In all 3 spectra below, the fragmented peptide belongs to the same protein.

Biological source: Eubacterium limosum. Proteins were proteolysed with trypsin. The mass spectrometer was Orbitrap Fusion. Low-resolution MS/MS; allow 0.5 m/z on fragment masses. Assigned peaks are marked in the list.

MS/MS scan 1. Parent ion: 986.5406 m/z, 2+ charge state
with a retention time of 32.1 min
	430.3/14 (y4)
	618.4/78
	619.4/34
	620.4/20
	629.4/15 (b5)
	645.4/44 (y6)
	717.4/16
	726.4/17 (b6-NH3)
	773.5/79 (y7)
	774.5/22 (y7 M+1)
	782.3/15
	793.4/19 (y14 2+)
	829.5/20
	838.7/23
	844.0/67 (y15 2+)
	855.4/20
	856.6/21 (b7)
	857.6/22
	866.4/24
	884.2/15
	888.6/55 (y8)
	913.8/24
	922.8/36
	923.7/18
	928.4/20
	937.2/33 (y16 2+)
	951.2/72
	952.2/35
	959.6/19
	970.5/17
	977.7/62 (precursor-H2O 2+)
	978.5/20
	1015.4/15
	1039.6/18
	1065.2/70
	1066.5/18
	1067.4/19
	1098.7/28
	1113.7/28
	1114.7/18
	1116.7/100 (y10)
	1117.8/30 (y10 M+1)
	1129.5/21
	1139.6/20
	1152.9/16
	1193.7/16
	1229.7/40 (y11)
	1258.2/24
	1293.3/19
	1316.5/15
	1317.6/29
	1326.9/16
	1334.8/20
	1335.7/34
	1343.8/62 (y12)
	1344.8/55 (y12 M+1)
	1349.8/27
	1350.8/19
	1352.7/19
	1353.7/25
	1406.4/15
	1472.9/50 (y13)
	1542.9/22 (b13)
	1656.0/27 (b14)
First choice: VWTLENIEVDKTNIGLK
Match probability: 0.99

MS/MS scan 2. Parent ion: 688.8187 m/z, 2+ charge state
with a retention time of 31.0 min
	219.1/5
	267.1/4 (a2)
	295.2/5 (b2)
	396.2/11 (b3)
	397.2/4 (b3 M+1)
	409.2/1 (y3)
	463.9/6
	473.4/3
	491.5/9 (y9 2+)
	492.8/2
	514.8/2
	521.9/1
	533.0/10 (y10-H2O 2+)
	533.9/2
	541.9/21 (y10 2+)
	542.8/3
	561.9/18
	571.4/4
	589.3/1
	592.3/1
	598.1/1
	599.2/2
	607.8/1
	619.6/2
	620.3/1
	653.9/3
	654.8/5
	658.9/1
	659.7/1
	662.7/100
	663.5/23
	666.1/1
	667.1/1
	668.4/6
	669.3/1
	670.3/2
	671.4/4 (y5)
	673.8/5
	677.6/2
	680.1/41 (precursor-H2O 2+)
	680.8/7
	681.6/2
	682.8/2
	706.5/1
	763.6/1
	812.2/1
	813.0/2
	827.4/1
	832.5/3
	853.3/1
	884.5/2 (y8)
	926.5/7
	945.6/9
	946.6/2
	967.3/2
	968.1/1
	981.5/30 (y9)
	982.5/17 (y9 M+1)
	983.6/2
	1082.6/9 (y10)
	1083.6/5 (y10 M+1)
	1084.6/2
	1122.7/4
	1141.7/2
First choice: YMTPGGVFDAYR
Match probability: 0.99

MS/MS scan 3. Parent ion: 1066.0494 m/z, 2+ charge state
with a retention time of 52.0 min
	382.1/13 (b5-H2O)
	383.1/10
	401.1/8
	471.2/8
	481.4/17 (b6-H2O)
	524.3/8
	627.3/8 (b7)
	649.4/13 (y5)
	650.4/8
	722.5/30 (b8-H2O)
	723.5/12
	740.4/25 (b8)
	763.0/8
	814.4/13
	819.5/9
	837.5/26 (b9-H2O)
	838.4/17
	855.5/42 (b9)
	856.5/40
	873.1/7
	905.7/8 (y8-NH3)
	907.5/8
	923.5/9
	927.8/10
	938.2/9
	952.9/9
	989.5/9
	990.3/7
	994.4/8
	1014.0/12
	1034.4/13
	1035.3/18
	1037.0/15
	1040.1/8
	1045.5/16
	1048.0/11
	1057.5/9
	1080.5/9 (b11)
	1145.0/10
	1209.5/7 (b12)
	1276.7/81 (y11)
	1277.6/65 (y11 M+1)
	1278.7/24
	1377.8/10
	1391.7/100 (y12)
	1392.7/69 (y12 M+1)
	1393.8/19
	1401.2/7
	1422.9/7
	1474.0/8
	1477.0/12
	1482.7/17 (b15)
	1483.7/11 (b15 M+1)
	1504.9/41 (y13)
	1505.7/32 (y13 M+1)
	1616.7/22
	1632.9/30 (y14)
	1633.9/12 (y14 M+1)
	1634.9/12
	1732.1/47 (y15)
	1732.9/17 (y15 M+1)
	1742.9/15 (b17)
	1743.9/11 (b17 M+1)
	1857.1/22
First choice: AAGTVVQLDPQESADFLLEK
Match probability: 0.99

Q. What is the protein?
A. Electron transfer flavoprotein small subunit (B2M23_01175, A0AAC9W1U6).

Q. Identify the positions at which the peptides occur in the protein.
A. YMTPGGVFDAYR (185-196), VWTLENIEVDKTNIGLK (202-218), AAGTVVQLDPQESADFLLEK (234-253).

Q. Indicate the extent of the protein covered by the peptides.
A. 49 of 260 amino acid residues (19%).